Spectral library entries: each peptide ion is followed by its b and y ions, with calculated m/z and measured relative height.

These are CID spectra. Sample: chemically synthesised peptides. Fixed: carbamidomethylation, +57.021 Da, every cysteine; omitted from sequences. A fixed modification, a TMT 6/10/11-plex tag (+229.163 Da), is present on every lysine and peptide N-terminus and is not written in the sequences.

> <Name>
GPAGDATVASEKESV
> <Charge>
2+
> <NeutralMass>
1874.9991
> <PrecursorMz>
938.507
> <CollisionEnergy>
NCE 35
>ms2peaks
    moz=287.19 ab=5 ion=b1
    moz=384.24 ab=2 ion=b2
    moz=455.28 ab=12 ion=b3
    moz=512.30 ab=7 ion=b4
    moz=589.83 ab=1 ion=y9^2+
    moz=625.35 ab=1 ion=y10^2+
    moz=627.33 ab=100 ion=b5
    moz=682.86 ab=1 ion=y11^2+
    moz=691.42 ab=30 ion=y4
    moz=698.37 ab=14 ion=b6
    moz=711.37 ab=2 ion=y12^2+
    moz=746.89 ab=3 ion=y13^2+
    moz=771.93 ab=27 ion=b12^2+
    moz=795.41 ab=4 ion=y14^2+
    moz=799.41 ab=21 ion=b7
    moz=820.46 ab=11 ion=y5
    moz=836.45 ab=61 ion=b13^2+
    moz=879.97 ab=33 ion=b14^2+
    moz=898.48 ab=30 ion=b8
    moz=907.49 ab=31 ion=y6
    moz=969.52 ab=19 ion=b9
    moz=978.53 ab=38 ion=y7
    moz=1056.55 ab=7 ion=b10
    moz=1077.60 ab=13 ion=y8
    moz=1178.65 ab=9 ion=y9
    moz=1185.59 ab=16 ion=b11
    moz=1249.68 ab=90 ion=y10
    moz=1364.71 ab=5 ion=y11
    moz=1421.73 ab=7 ion=y12
    moz=1589.82 ab=10 ion=y14

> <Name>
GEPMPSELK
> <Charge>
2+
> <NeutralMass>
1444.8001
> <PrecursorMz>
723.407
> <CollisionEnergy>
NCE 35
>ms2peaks
    moz=287.19 ab=13 ion=b1
    moz=376.28 ab=18 ion=y1
    moz=401.75 ab=2 ion=y5^2+
    moz=416.23 ab=70 ion=b2
    moz=489.36 ab=27 ion=y2
    moz=513.29 ab=7 ion=b3
    moz=618.40 ab=6 ion=y3
    moz=644.33 ab=37 ion=b4
    moz=705.43 ab=5 ion=y4
    moz=802.49 ab=61 ion=y5
    moz=828.41 ab=4 ion=b6
    moz=933.53 ab=6 ion=y6
    moz=957.45 ab=22 ion=b7
    moz=1030.58 ab=100 ion=y7
    moz=1070.54 ab=11 ion=b8
    moz=1159.62 ab=2 ion=y8

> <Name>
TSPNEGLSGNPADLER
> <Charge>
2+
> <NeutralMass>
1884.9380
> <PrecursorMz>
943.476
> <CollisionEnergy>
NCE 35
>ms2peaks
    moz=304.16 ab=1 ion=y2
    moz=331.22 ab=10 ion=b1
    moz=417.25 ab=62 ion=y3
    moz=418.25 ab=28 ion=b2
    moz=515.30 ab=3 ion=b3
    moz=532.27 ab=7 ion=y4
    moz=603.31 ab=1 ion=y5
    moz=629.35 ab=9 ion=b4
    moz=700.36 ab=30 ion=y6
    moz=758.39 ab=41 ion=b5
    moz=778.37 ab=2 ion=y15^2+
    moz=814.41 ab=6 ion=y7
    moz=815.41 ab=15 ion=b6
    moz=871.43 ab=15 ion=y8
    moz=928.49 ab=19 ion=b7
    moz=958.46 ab=22 ion=y9
    moz=1015.53 ab=12 ion=b8
    moz=1071.54 ab=6 ion=y10
    moz=1072.55 ab=9 ion=b9
    moz=1128.56 ab=53 ion=y11
    moz=1186.59 ab=46 ion=b10
    moz=1257.61 ab=7 ion=y12
    moz=1283.64 ab=1 ion=b11
    moz=1354.68 ab=10 ion=b12
    moz=1371.65 ab=5 ion=y13
    moz=1468.70 ab=52 ion=y14
    moz=1469.71 ab=100 ion=b13
    moz=1555.73 ab=26 ion=y15
    moz=1582.79 ab=5 ion=b14
    moz=1711.83 ab=22 ion=b15

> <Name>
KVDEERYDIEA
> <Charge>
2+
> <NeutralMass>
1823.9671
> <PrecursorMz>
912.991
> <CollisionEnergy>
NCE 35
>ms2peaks
    moz=530.31 ab=2 ion=b5^2+
    moz=587.43 ab=11 ion=b1
    moz=608.36 ab=7 ion=b6^2+
    moz=686.50 ab=3 ion=b2
    moz=689.89 ab=3 ion=b7^2+
    moz=747.40 ab=100 ion=b8^2+
    moz=766.37 ab=8 ion=y6
    moz=801.52 ab=49 ion=b3
    moz=803.95 ab=13 ion=b9^2+
    moz=868.47 ab=42 ion=b10^2+
    moz=895.42 ab=15 ion=y7
    moz=930.57 ab=9 ion=b4
    moz=1024.46 ab=27 ion=y8
    moz=1059.61 ab=7 ion=b5
    moz=1139.49 ab=3 ion=y9
    moz=1238.55 ab=5 ion=y10

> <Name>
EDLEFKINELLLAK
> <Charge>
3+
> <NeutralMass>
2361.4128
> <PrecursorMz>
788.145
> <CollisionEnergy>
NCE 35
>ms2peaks
    moz=359.21 ab=8 ion=b1
    moz=376.28 ab=38 ion=y1
    moz=447.31 ab=39 ion=y2
    moz=458.31 ab=1 ion=y6^2+
    moz=474.24 ab=38 ion=b2
    moz=515.33 ab=4 ion=y7^2+
    moz=560.40 ab=53 ion=y3
    moz=587.32 ab=8 ion=b3
    moz=610.85 ab=40 ion=b6^2+
    moz=667.39 ab=19 ion=b7^2+
    moz=673.48 ab=41 ion=y4
    moz=716.37 ab=29 ion=b4
    moz=724.41 ab=55 ion=b8^2+
    moz=750.50 ab=18 ion=y9^2+
    moz=788.93 ab=8 ion=b9^2+
    moz=824.03 ab=36 ion=y10^2+
    moz=845.48 ab=89 ion=b10^2+
    moz=863.43 ab=8 ion=b5
    moz=888.56 ab=20 ion=y11^2+
    moz=902.02 ab=100 ion=b11^2+
    moz=915.61 ab=12 ion=y6
    moz=945.10 ab=42 ion=y12^2+
    moz=958.56 ab=50 ion=b12^2+
    moz=994.08 ab=19 ion=b13^2+
    moz=1002.61 ab=16 ion=y13^2+
    moz=1029.65 ab=18 ion=y7
    moz=1142.73 ab=7 ion=y8
    moz=1220.69 ab=1 ion=b6
    moz=1333.78 ab=2 ion=b7
    moz=1803.03 ab=1 ion=b11

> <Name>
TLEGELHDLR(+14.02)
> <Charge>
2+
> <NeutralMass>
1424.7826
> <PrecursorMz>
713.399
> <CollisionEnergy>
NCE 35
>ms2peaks
    moz=302.22 ab=60 ion=y2
    moz=331.22 ab=3 ion=b1
    moz=417.25 ab=1 ion=y3
    moz=444.30 ab=3 ion=b2
    moz=505.28 ab=3 ion=b7^2+
    moz=554.30 ab=3 ion=y4
    moz=562.79 ab=26 ion=b8^2+
    moz=573.34 ab=11 ion=b3
    moz=619.33 ab=9 ion=b9^2+
    moz=630.37 ab=2 ion=b4
    moz=667.39 ab=10 ion=y5
    moz=759.41 ab=12 ion=b5
    moz=853.45 ab=11 ion=y7
    moz=872.49 ab=11 ion=b6
    moz=982.50 ab=5 ion=y8
    moz=1009.55 ab=5 ion=b7
    moz=1095.58 ab=5 ion=y9
    moz=1124.58 ab=100 ion=b8
    moz=1237.66 ab=3 ion=b9

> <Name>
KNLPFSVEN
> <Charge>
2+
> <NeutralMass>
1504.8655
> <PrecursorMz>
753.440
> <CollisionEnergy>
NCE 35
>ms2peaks
    moz=456.31 ab=2 ion=b4^2+
    moz=529.84 ab=20 ion=b5^2+
    moz=573.36 ab=44 ion=b6^2+
    moz=587.43 ab=4 ion=b1
    moz=622.89 ab=39 ion=b7^2+
    moz=687.41 ab=100 ion=b8^2+
    moz=692.33 ab=9 ion=y6
    moz=701.47 ab=7 ion=b2
    moz=805.41 ab=1 ion=y7
    moz=814.56 ab=22 ion=b3
    moz=1058.68 ab=4 ion=b5
    moz=1145.71 ab=2 ion=b6
    moz=1244.78 ab=3 ion=b7